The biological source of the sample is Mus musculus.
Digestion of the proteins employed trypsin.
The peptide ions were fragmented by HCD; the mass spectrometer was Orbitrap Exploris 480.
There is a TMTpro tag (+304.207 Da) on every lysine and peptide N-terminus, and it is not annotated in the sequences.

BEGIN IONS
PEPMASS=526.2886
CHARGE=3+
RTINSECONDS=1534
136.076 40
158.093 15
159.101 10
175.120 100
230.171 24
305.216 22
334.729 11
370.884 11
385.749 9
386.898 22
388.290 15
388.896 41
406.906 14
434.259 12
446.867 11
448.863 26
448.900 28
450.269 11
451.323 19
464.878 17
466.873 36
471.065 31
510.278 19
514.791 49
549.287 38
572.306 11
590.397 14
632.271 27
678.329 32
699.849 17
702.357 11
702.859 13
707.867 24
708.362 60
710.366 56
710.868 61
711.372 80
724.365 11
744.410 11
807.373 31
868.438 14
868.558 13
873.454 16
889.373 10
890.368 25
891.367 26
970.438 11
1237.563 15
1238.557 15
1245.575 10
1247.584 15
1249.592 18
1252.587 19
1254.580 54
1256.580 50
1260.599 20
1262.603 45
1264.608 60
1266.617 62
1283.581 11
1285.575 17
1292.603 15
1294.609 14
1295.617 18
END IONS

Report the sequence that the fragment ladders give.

The neutral mass of the precursor (m/z 526.2886, 3+) is 1575.844 Da.

b series, read from the N-terminus, starting from a proton (1.007):
b1 434.259: +433.252 = E with the terminal +304.21
b2 549.287: +115.028 = D
b3 678.329: +129.042 = E
b4 807.373: +129.044 = E
b5 970.438: +163.065 = Y
Delta (MH+ - H2O - last b): 588.40 = a gap, perhaps K(+304.21) + R

Partial sequence: EDEEY[gap 588.40].

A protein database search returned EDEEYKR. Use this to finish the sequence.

Gap 588.40 -> K(+304.21)R (588.403)
Its calculated mass is 1575.839 Da, and the precursor gives 1575.844.

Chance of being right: 0.99
What each peak is:
* 175.120 = y(1)
* 514.791 = y(5) 2+
* 136.076 = immonium Y
* 549.287 = b(2)
* 678.329 = b(3)
* 807.373 = b(4)
* 305.216 = tag ion
* 158.093 = y(1)-NH3
* 590.397 = y(2)-NH3
* 434.259 = b(1)
* 572.306 = y(6) 2+
* 450.269 = y(4) 2+
* 970.438 = b(5)
* 385.749 = y(3) 2+